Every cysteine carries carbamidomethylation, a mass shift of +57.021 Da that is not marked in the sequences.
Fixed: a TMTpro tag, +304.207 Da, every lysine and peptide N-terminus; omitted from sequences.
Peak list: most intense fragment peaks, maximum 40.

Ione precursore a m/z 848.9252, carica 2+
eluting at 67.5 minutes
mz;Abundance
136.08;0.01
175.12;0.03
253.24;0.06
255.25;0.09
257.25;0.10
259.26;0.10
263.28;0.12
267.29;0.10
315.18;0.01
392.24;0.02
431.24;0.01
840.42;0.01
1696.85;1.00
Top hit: SPYEEQLDQQR
Estimated probability: 0.90
Modified residues: only the fixed ones
Molecular formula: C66[13C]7H114N18[15N]2O26
Precursor error: -1.8 ppm
Bonds covered: 3 of 10
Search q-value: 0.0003
Protein: Golgi integral membrane protein 4 (Golim4, G3HQ97)
Taxon: Cricetulus griseus
Neutral mass: 1695.836 Da
Ion assignments: 136.08 is imm(Y), 175.12 is y1, 392.24 is b1, 431.24 is y3, 840.42 is parent-NH3++, 1696.85 is parent

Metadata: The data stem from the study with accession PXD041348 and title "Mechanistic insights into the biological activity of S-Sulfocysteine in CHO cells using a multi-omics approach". organism=Cricetulus griseus. The sample: run type: fraction series; strain: CHO-K1 GS; material: cells; extract: tryptic peptides, high pH reversed-phase fraction; fraction: fraction 1. The protease here was trypsin. Measurements were performed with timsTOF Pro as the instrument.